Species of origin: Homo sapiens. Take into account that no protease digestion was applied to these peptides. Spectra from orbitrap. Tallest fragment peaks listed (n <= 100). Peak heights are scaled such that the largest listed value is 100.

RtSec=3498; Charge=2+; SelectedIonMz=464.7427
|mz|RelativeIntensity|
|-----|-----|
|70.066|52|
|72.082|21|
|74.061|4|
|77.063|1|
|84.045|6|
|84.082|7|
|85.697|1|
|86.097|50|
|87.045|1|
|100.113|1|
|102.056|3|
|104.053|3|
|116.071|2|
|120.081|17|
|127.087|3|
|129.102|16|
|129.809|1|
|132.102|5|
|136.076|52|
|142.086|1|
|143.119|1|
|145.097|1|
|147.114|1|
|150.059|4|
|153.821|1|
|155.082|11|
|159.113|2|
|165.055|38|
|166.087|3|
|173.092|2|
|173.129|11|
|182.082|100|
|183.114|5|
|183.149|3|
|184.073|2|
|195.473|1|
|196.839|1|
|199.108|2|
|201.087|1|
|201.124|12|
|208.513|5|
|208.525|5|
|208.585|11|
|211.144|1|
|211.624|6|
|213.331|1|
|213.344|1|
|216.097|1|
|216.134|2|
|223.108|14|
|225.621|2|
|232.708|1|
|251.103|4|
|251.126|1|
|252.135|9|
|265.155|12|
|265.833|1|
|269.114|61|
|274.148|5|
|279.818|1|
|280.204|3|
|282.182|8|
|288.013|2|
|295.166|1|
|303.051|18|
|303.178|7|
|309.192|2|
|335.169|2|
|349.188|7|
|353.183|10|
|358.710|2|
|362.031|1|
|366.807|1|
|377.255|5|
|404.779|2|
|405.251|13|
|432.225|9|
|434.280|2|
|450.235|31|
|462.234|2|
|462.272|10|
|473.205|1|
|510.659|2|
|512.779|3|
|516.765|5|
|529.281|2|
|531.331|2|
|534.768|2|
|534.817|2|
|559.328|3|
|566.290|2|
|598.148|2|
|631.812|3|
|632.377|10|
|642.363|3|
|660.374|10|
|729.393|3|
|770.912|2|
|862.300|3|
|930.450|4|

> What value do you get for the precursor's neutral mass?
Take the m/z, subtract 1.00728, multiply what remains by 2, and you get 927.471 Da.

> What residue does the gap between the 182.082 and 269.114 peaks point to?
The gap comes to 87.032. The residue that fits is serine (S), residue mass 87.032.

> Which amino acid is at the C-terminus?
It is tyrosine (Y).

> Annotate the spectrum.
m/z 182.082: y_1
m/z 269.114: y_2
m/z 199.108: b_2
m/z 353.183: b_4
m/z 450.235: b_5
m/z 660.374: b_7
m/z 251.103: y_2-H2O
m/z 335.169: b_4-H2O
m/z 432.225: b_5-H2O
m/z 529.281: b_6-H2O
m/z 642.363: b_7-H2O
m/z 729.393: b_8-H2O
m/z 74.061: a_1
m/z 632.377: a_7
m/z 127.087: PG-CO internal
m/z 155.082: PG internal
m/z 173.129: IS-CO internal
m/z 183.114: IS-H2O internal
m/z 183.149: PI-CO internal
m/z 201.124: IS internal
m/z 211.144: PI internal
m/z 252.135: PGP internal
m/z 349.188: PGPP internal
m/z 405.251: PPPI internal
m/z 559.328: PGPPPI internal
m/z 70.066: immonium P
m/z 86.097: immonium L/I
m/z 136.076: immonium Y

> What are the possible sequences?
TPGPPPISY
Certainty: confident, 99%
Also possible: none found

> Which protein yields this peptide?
Zinc finger MIZ domain-containing protein 2 (ZMIZ2, Q8NF64), residues 775 to 783.

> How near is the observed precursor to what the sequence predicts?
The calculated m/z comes out at 464.7424, for an error of +0.7 ppm.